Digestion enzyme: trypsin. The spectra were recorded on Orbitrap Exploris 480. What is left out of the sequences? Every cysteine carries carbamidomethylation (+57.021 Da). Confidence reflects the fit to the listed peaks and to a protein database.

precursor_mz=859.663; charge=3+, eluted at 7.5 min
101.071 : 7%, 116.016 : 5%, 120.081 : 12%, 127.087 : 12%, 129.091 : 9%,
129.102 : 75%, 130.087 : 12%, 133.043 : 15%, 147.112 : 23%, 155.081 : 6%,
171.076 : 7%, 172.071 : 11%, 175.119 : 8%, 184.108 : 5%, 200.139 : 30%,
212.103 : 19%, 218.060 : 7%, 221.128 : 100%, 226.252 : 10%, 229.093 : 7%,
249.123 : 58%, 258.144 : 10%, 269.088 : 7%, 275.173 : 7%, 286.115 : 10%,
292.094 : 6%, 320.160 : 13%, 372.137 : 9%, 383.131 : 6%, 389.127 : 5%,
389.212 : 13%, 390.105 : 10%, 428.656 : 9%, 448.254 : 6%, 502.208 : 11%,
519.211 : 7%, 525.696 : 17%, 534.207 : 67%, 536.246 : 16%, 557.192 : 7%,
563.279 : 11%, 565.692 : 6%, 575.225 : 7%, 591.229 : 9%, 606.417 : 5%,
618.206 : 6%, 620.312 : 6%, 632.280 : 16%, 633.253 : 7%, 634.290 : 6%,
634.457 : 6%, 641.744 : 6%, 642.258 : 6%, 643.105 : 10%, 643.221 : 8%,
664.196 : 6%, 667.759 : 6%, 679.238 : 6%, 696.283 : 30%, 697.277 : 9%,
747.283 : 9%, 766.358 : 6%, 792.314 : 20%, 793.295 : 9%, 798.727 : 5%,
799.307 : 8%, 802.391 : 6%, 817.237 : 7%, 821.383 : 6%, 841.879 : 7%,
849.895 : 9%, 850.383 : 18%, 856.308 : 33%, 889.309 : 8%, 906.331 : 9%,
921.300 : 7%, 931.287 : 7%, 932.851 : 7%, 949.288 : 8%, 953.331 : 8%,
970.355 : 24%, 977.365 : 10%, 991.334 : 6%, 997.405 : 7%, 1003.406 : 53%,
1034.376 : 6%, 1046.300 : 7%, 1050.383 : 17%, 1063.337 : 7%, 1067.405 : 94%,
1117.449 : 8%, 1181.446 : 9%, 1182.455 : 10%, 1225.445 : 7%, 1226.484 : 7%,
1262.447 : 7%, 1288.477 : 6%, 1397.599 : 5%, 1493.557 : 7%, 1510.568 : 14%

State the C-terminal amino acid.
Lysine (K).

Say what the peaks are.
y1 +K (147.112), y2 +Q (275.173), y3 +N (389.212), y4 +M[+15.9949] (536.246), y5 +C (696.283), y6 +C (856.308), y6²⁺ (428.656), y7 +N (970.355), y8 +P (1067.405), y8²⁺ (534.207), y9 +N (1181.446), y9²⁺ (591.229), b2 +TF (249.123), b3 +A (320.160), b4 +K (448.254), b5 +N[+0.9840] (563.279), b6 +G (620.312), b9 +GCC (997.405), b13²⁺ (641.744), b15 +NN (1510.568), y1-H2O (129.102), y1-NH3 (130.087), y2-NH3 (258.144), y5-CH4SO (632.280), y6-CH4SO (792.314), y7-NH3 (953.331), y8-CH4SO (1003.406), y8-NH3 (1050.383), y8-CH4SO²⁺ (502.208), y8-NH3²⁺ (525.696), y9-CH4SO (1117.449), b15-NH3 (1493.557), b15-NH3²⁺ (747.283), b18-NH3²⁺ (932.851), a2 (221.128), internal GN (172.071), internal NP-CO (184.108), internal AK (200.139), internal NP (212.103), internal GC (218.060), internal NN (229.093), internal NGN (286.115), internal N[+0.9840]GGC (390.105), immonium Q (101.071), immonium F (120.081), immonium C(cam) (133.043), y9 13C (1182.455)

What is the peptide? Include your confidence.
- TFAKN[+0.9840]GGCCGGNGNNPNCCM[+15.9949]NQK, fairly confident, 90%
- TFAKNGGCCGGN[+0.9840]GNNPNCCM[+15.9949]NQK, doubtful, 5%

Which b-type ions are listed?
b2, b3, b4, b5, b6, b9, b13 and b15.

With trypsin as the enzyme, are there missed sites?
Missed cleavages: 1; C-terminal to K4.

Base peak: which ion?
You are looking at a2 at m/z 221.128, which corresponds to the first 2 residues (TF), charge 1+, minus CO.